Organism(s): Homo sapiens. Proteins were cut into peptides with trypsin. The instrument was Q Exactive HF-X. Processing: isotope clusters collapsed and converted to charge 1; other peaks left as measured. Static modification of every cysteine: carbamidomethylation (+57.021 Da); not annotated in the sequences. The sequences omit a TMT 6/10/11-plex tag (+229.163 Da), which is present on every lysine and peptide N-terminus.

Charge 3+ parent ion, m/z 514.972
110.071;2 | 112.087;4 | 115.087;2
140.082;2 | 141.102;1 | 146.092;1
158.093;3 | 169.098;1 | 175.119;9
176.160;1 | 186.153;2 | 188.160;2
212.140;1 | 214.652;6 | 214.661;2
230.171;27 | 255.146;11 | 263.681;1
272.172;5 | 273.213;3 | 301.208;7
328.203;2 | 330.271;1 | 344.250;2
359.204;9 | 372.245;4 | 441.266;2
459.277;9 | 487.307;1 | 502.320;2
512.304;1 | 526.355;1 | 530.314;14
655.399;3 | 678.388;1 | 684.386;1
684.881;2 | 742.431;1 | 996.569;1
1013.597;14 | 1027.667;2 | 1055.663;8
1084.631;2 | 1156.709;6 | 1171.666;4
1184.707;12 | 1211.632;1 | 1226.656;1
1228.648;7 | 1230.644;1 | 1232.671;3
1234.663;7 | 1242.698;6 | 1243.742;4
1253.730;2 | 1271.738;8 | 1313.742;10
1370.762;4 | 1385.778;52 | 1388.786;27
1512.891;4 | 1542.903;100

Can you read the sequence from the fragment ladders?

Precursor m/z 514.972, charge 3+, neutral mass 1541.894 Da.

Reading the y ions from the C-terminus, with water plus a proton (19.018) as the start:
y1 175.119: +156.101 = R
y2 272.172: +97.053 = P
y3 359.204: +87.032 = S
y 1013.597: +654.393 = a gap (residues unknown)
y 1084.631: +71.034 = A
y 1171.666: +87.035 = S
y 1242.698: +71.032 = A
The whole peptide (MH+) lies 300.20 above the last y ion, matching A with the terminal +229.16

Beginning at a proton (1.007), read the b ions from the N-terminus:
b1 301.208: +300.201 = A with the terminal +229.16
b2 372.245: +71.037 = A
b3 459.277: +87.032 = S
b4 530.314: +71.037 = A
b 1055.663: +525.349 = a gap (residues unknown)
b 1184.707: +129.044 = E
b 1271.738: +87.031 = S
Delta mass, final b ion to full peptide (MH+ minus water): 253.15 = tentatively P + R, order unknown

Sequence with mass gaps: AASA[525.349 Da]ESPR.

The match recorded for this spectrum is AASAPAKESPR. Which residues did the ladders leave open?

Gap 525.349 -> PAK[TMT6plex] (525.348)
The peptide's calculated mass is 1541.893 Da.

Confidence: secure, 99%
Explained peaks:
112.087: Imm-R-NH3
158.093: y1-NH3
175.119: y1
230.171: cleaved tag
255.146: y2-NH3
272.172: y2
273.213: a1
301.208: b1
344.250: a2
359.204: y3
372.245: b2
441.266: b3-H2O
459.277: b3
502.320: a4
512.304: b4-H2O
526.355: int. PAK
530.314: b4
655.399: int. PAKE
742.431: int. PAKES
996.569: y7-NH3
1013.597: y7
1027.667: a7
1055.663: b7
1084.631: y8
1156.709: a8
1171.666: y9
1184.707: b8
1242.698: y10
1243.742: a9
1253.730: b9-H2O
1271.738: b9
1542.903: p